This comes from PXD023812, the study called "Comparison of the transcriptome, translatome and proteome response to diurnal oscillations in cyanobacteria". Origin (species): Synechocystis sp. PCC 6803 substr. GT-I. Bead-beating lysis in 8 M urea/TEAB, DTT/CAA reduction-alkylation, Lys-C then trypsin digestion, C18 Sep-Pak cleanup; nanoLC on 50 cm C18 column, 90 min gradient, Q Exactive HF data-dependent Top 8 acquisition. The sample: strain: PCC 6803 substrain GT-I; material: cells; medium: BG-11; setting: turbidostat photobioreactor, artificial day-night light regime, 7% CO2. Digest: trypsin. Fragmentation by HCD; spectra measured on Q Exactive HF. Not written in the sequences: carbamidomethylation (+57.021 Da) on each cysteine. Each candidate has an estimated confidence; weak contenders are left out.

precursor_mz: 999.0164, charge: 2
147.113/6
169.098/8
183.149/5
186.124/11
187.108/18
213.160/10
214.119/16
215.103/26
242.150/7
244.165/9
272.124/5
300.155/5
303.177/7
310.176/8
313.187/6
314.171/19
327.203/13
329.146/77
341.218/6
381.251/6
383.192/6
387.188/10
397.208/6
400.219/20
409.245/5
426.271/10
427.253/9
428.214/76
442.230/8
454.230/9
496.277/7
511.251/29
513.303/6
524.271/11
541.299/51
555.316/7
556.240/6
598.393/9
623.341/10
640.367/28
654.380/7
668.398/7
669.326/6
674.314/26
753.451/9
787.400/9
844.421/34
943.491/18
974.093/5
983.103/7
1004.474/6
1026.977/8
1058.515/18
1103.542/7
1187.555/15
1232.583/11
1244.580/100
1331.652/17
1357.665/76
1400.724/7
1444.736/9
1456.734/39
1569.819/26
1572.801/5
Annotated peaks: 147.113 = y1, 310.176 = y2, 397.208 = y3, 454.230 = y4, 511.251 = y5, 674.314 = y6, 787.400 = y7, 844.421 = y8, 943.491 = y9, 1058.515 = y10, 1187.555 = y11, 1244.580 = y12, 1357.665 = y13, 1456.734 = y14, 1569.819 = y15, 215.103 = b2, 329.146 = b3, 428.214 = b4, 541.299 = b5, 640.367 = b6, 753.451 = b7, 524.271 = b5-NH3, 623.341 = b6-NH3, 187.108 = a2, 400.219 = a4, 513.303 = a5, 186.124 = int VN-CO, 213.160 = int VL, 214.119 = int VN, 272.124 = int DVG, 300.155 = int LGE, 313.187 = int VNV, 327.203 = int NVL, 426.271 = int VNVL
ID: DVNVLVLGEDVGLYGGSYK, 99%
Mods: none | Elemental formula: C90H141N21O30 | Error: +1.5 ppm | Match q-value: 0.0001 | Protein match: Pyruvate dehydrogenase E1 beta subunit (pdhB, P73405) | Residues: 21-39 | Organism: Synechocystis sp. | Observed mass: 1996.018 Da | Residues the ladder does not order: D1-V2